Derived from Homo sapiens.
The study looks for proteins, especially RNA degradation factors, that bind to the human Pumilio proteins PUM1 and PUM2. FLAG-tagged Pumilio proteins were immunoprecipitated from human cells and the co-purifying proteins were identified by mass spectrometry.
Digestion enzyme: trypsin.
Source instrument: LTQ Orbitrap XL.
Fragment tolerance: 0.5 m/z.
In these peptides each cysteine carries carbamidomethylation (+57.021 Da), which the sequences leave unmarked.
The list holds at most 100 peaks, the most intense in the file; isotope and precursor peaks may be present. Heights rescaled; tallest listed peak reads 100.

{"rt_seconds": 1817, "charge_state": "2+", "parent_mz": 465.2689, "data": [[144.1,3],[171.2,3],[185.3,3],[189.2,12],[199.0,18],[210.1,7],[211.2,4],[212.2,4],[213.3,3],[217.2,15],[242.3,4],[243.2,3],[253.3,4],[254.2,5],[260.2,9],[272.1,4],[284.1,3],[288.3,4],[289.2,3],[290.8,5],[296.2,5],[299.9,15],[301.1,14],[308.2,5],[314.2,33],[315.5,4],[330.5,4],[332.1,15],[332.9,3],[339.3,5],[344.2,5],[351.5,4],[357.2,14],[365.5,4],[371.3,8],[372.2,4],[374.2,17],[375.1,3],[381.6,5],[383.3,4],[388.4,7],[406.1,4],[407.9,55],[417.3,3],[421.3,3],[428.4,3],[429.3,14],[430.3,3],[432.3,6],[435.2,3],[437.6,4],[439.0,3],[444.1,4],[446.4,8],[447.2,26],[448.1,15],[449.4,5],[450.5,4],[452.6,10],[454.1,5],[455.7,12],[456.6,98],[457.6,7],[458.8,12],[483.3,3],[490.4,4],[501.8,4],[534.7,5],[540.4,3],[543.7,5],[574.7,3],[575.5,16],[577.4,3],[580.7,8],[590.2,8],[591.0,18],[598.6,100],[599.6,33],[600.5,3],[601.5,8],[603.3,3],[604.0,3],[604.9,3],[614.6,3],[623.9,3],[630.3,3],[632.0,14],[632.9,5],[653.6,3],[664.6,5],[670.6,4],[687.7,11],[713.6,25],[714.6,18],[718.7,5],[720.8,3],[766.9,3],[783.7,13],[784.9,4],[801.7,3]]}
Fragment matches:
  260.2 y2 +LK
  388.4 y3 +K
  598.6 y5 +PL
  299.9 y5++
  713.6 y6 +D
  407.9 y7++ +T
  217.2 b2 +DT
  332.1 b3 +D
  429.3 b4 +P
  371.3 y3-NH3
  314.2 b3-H2O
  189.2 a2
  456.6 parent-H2O++
  430.3 b4 isotope
  599.6 y5 isotope
Hits: {"DTDPLKLK": "99%"}
Calculated monoisotopic mass: 928.5229 Da
Precursor mass error: +0.3 ppm
Matched intensity: 46%
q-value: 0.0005
Protein match: Cyclin-G-associated kinase (GAK, O14976)
Location: 1212-1219
Order not shown by the fragments: L7-K8